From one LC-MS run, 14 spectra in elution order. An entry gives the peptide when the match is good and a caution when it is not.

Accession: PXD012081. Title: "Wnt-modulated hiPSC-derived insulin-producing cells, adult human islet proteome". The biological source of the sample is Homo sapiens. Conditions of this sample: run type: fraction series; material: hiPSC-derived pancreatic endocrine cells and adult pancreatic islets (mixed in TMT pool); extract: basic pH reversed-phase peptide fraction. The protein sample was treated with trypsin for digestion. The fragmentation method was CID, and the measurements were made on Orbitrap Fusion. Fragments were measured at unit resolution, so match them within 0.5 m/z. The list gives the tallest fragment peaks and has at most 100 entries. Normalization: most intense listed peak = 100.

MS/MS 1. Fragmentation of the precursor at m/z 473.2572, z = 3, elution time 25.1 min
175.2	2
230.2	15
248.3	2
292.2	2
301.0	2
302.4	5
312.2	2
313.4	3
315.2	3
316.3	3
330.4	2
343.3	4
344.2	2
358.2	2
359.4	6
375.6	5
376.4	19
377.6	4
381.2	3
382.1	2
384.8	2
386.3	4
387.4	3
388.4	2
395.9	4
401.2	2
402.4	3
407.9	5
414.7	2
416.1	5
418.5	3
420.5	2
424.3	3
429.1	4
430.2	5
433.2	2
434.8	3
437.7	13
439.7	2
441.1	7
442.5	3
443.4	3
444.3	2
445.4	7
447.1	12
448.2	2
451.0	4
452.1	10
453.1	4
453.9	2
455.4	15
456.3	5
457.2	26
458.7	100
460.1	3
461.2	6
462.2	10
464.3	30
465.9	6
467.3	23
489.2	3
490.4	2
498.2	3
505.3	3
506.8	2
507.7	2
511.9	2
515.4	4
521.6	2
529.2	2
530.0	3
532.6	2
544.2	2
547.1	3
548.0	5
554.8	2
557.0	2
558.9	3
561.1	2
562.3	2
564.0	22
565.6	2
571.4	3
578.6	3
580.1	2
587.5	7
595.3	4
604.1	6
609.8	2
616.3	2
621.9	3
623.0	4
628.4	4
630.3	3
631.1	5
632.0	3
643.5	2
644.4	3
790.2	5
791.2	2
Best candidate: not identified

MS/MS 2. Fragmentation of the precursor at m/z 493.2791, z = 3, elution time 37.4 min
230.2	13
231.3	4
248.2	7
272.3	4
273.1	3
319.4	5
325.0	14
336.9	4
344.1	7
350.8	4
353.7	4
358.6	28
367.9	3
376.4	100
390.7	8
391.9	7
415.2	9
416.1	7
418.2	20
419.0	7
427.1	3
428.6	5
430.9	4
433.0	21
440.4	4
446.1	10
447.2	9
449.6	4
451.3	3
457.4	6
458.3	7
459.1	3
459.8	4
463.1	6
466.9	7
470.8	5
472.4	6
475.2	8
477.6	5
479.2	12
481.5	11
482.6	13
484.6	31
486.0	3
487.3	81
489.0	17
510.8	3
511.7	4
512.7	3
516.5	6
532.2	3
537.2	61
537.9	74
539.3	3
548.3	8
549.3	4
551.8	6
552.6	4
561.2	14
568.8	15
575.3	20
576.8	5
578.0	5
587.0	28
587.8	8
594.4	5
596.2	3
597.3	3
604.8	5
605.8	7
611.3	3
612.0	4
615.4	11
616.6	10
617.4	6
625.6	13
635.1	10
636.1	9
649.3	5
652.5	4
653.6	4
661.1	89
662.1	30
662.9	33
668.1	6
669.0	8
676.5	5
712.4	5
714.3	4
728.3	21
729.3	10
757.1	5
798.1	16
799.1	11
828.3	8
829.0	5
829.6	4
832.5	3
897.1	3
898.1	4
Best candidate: unknown

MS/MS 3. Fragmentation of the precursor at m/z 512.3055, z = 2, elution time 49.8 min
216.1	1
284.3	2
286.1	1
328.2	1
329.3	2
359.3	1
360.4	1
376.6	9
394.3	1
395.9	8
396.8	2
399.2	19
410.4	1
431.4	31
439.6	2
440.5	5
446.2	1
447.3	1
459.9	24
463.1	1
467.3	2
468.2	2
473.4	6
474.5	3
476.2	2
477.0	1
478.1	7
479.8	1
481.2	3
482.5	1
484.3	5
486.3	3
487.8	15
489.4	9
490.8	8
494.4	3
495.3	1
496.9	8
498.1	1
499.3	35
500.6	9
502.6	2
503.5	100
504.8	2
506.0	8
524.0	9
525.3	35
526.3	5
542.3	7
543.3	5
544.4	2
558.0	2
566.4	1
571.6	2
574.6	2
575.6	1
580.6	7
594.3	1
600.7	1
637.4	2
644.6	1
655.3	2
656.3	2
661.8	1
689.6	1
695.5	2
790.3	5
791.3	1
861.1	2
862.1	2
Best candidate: (+229.16)-VPVPPAAGS (0.40); else other (0.60)
Fragment assignments:
  503.5 precursor-18^2
  525.3 b3
  499.3 y6
  790.3 b6
  526.3 b3+i
  481.2 y6-18
  695.5 y8
  791.3 b6+i

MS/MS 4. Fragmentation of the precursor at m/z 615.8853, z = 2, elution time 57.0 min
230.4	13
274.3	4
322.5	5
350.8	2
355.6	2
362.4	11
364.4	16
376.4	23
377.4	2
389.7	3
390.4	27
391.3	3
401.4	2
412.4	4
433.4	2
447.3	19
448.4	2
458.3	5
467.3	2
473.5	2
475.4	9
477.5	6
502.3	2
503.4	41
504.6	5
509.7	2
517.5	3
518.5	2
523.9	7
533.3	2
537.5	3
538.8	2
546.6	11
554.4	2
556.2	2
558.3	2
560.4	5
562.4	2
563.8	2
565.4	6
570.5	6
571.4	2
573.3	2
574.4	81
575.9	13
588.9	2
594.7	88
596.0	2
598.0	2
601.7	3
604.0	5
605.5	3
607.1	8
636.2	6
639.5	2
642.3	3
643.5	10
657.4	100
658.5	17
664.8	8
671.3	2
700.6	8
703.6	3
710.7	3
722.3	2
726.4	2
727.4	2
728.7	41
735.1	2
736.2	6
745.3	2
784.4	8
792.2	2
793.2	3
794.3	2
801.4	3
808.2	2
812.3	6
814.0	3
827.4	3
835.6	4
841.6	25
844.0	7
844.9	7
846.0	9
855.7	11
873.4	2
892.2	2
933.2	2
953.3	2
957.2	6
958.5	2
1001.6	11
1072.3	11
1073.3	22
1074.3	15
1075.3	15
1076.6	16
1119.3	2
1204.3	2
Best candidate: (+229.16)-SAWPLAK(+229.16) (0.60); else other (0.40)
Fragment assignments:
  657.4 y4
  574.4 b3
  376.4 y1
  447.3 y2
  658.5 y4+i
  855.7 b6
  546.6 a3
  643.5 a4
  607.1 precursor-18^2
  784.4 b5
  560.4 y3
  377.4 y1+i
  448.4 y2+i
  671.3 b4

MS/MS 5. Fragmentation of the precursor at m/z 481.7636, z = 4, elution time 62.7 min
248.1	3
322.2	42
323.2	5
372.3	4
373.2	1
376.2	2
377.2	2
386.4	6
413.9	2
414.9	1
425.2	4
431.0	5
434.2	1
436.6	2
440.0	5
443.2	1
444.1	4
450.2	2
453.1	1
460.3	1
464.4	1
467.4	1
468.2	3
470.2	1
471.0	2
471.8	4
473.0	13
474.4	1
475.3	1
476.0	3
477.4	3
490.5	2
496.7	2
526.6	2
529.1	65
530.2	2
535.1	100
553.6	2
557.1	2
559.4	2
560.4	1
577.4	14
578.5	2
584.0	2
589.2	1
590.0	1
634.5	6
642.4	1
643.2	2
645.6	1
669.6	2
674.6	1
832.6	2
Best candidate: none found

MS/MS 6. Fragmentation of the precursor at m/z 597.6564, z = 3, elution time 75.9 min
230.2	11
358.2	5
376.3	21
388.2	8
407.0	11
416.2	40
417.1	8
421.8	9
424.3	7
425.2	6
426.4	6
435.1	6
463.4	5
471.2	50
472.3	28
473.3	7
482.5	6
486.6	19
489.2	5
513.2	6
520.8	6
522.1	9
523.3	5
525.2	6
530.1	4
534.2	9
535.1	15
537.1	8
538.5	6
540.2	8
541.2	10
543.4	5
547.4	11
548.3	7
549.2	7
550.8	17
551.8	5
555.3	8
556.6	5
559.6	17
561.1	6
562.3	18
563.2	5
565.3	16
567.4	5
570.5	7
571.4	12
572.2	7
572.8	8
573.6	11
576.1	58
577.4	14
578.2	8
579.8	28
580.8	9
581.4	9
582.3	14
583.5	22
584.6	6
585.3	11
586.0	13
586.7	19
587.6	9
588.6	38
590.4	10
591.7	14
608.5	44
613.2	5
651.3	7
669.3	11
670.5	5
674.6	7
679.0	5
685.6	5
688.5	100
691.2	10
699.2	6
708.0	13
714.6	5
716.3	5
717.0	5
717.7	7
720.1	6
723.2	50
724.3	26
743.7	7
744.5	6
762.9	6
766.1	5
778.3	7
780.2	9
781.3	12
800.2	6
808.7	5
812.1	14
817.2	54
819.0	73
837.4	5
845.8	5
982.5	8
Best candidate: no confident match

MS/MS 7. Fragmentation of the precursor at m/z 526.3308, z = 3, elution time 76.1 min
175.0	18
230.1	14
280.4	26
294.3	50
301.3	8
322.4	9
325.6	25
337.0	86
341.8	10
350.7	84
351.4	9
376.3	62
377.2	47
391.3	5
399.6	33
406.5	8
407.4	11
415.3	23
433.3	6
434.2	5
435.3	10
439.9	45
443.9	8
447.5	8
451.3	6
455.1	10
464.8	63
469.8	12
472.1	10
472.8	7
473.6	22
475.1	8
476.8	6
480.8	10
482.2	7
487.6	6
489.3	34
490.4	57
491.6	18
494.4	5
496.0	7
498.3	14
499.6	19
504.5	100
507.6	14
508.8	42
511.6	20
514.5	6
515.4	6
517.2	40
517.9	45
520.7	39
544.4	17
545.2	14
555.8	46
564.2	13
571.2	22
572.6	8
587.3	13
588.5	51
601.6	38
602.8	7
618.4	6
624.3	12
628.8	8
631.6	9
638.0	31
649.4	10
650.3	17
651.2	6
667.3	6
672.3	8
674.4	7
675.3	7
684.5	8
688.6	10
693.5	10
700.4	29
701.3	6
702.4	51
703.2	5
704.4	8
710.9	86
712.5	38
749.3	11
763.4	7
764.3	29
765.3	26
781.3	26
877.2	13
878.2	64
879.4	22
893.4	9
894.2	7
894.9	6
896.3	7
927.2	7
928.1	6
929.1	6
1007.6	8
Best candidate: no peptide assigned

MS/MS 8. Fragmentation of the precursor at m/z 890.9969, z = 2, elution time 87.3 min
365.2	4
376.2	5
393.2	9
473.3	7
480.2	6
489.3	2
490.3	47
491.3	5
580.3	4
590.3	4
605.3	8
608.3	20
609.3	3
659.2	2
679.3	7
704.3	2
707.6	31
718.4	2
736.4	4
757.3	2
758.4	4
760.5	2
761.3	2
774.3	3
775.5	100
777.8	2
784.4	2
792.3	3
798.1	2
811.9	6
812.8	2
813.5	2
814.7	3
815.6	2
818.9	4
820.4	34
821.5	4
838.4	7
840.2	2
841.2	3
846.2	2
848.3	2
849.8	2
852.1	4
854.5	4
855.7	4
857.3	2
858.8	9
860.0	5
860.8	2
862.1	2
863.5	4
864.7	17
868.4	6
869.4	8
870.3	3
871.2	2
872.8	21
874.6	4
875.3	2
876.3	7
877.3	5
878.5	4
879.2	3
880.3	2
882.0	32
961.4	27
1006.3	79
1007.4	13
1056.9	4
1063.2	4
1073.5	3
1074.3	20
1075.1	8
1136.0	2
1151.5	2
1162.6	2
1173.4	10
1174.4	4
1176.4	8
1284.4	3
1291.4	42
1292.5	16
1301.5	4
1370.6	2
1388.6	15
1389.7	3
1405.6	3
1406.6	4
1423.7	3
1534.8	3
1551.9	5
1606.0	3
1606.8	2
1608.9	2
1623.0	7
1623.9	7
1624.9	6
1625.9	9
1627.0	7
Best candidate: no confident match

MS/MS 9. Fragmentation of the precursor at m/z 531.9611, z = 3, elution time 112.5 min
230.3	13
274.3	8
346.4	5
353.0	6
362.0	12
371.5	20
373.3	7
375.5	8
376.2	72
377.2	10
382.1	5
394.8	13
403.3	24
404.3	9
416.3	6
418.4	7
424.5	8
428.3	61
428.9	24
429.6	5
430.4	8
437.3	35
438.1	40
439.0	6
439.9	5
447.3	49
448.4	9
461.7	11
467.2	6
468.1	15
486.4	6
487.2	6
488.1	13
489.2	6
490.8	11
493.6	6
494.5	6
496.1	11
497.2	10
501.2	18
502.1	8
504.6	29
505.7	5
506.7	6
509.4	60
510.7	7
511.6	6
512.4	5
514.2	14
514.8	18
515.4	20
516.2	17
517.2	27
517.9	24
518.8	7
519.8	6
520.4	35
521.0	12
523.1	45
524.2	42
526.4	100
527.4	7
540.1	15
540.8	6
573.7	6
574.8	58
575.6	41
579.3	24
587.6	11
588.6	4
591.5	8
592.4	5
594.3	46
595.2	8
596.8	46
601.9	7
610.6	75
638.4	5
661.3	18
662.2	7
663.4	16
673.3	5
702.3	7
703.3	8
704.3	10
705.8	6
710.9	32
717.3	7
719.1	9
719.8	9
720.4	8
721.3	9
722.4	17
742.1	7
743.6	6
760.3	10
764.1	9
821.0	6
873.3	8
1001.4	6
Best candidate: unassigned

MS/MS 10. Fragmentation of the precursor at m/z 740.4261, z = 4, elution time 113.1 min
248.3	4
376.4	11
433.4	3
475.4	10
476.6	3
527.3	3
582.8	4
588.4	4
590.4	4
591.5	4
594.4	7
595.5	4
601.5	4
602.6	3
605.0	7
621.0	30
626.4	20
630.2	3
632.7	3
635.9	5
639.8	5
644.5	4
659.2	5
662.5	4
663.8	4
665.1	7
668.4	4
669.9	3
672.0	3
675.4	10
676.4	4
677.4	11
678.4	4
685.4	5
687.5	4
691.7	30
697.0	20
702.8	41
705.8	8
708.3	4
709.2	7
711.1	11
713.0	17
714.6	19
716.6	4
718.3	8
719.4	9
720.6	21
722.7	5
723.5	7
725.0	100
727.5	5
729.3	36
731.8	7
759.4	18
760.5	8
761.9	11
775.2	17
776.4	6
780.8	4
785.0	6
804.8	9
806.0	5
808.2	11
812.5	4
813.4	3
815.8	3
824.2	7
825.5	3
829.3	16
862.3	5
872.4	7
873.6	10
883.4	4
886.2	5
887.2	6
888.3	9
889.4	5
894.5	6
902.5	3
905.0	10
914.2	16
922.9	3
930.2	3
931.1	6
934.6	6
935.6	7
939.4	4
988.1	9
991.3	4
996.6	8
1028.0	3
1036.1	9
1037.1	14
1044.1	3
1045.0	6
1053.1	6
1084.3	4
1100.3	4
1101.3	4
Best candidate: unassigned

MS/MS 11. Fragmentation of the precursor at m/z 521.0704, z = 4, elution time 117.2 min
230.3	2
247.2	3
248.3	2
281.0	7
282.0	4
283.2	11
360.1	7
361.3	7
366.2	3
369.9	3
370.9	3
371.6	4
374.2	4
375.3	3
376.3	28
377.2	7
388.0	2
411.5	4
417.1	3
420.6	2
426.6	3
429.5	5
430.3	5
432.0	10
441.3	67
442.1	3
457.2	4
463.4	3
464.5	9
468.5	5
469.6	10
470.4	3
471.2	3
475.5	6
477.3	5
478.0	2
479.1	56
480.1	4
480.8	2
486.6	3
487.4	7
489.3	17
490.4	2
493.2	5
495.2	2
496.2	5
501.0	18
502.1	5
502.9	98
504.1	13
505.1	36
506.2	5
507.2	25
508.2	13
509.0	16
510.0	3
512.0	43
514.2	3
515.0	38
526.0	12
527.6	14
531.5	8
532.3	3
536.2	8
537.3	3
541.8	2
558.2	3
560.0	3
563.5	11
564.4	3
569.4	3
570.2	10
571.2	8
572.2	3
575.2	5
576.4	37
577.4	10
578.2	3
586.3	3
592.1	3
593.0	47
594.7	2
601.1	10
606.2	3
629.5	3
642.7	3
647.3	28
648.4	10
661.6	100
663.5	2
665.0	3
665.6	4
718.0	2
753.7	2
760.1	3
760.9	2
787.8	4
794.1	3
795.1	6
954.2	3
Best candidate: no reliable match

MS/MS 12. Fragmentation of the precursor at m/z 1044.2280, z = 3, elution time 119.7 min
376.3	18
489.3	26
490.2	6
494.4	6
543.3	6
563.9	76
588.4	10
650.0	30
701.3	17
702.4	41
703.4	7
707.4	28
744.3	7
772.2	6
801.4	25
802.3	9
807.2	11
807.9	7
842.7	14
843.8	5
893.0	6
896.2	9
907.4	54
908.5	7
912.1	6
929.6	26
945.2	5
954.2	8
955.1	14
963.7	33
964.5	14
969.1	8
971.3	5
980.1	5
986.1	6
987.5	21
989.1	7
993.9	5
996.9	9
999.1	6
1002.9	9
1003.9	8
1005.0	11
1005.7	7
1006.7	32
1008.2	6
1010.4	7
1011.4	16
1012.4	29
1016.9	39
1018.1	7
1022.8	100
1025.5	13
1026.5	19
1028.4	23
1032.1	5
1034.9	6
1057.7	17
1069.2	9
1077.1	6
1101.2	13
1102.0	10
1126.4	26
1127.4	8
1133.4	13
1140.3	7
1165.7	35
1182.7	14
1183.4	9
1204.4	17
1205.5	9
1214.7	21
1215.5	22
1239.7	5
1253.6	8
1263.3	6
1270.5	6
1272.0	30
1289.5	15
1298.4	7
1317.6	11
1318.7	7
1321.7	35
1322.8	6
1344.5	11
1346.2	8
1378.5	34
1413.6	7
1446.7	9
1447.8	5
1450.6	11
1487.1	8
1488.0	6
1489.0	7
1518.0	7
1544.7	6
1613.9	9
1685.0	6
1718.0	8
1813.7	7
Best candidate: no confident match

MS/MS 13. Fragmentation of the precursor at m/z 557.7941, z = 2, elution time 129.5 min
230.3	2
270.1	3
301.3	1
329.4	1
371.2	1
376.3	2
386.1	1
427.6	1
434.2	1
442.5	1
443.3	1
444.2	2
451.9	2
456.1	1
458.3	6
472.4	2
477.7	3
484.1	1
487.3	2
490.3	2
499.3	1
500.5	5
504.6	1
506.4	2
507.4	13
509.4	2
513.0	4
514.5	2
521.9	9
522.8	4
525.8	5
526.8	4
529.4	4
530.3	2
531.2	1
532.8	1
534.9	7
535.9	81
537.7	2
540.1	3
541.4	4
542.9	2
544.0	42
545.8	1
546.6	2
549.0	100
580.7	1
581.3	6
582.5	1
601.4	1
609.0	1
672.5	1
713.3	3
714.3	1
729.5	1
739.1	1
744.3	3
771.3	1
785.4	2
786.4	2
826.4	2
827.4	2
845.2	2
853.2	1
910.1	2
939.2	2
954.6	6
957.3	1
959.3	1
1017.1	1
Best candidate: unassigned

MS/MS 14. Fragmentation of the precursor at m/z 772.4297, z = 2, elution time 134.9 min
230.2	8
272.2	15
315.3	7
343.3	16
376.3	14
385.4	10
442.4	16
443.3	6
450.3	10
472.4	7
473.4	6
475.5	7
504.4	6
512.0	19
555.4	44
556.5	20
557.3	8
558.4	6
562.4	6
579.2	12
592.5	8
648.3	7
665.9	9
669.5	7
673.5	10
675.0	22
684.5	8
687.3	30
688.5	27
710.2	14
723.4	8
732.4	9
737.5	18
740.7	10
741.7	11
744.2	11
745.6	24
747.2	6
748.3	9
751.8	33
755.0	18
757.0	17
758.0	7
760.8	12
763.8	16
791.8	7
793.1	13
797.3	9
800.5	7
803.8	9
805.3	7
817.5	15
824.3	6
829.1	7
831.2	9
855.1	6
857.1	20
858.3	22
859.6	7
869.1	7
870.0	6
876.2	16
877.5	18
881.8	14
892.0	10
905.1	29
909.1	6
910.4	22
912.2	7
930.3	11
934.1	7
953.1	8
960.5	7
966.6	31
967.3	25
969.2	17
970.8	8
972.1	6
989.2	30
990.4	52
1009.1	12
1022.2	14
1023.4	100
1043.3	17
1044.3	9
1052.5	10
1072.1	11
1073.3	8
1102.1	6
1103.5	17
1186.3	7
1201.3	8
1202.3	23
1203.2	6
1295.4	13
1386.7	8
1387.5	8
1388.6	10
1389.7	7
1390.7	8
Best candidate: none found